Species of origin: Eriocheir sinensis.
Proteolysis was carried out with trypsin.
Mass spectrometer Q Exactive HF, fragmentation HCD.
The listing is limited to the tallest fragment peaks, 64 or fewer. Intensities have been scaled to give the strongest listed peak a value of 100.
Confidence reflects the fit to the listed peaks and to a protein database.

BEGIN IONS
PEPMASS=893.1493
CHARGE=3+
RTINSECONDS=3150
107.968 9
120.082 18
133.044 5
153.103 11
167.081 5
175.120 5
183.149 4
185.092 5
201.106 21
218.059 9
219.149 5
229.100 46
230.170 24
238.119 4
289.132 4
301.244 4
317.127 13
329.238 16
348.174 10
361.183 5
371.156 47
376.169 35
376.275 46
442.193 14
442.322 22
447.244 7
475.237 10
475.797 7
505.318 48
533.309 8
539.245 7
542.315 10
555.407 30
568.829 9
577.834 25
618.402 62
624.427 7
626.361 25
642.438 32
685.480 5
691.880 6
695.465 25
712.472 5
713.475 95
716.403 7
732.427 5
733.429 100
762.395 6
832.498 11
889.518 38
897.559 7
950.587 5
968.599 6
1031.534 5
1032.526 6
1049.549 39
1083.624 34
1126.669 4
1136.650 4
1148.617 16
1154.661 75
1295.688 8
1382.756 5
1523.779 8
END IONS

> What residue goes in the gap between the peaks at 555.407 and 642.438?
The difference is 87.031, which corresponds to serine (S), residue mass 87.032.

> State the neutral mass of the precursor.
2676.426 Da, calculated as (m/z − 1.00728) × 3.

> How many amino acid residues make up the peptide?
Its length is 21 residues.

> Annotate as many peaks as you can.
376.275 → y1+
505.318 → y2+
618.402 → y3+
733.429 → y4+
832.498 → y5+
889.518 → y6+
1049.549 → y7+
1148.617 → y8+
1295.688 → y9+
1523.779 → y11+
762.395 → y11++
329.238 → b1+
442.322 → b2+
555.407 → b3+
642.438 → b4+
713.475 → b5+
897.559 → b7+
968.599 → b8+
1083.624 → b9+
1154.661 → b10+
1382.756 → b12+
716.403 → y4-NH3+
1031.534 → y7-H2O+
1032.526 → y7-NH3+
624.427 → b4-H2O+
695.465 → b5-H2O+
950.587 → b8-H2O+
1136.650 → b10-H2O+
301.244 → a1+
685.480 → a5+
1126.669 → a10+
167.081 → int PS-H2O
185.092 → int PS
201.106 → int PM-CO
218.059 → int C(cam)G
229.100 → int PM
317.127 → int VC(cam)G
371.156 → int PSAD
376.169 → int PMF
442.193 → int PSADA
475.237 → int PMFV
539.245 → int PSADAP
120.082 → immonium F
133.044 → immonium C(cam)
230.170 → cleaved tag

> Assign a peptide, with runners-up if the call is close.
(tmt)-VIISAPSADAPMFVC(cam)GVN(deam)LEK(tmt)
Probability: 99%

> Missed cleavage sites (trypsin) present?
Zero missed sites.

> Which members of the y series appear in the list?
y1, y2, y3, y4, y5, y6, y7, y8, y9 and y11.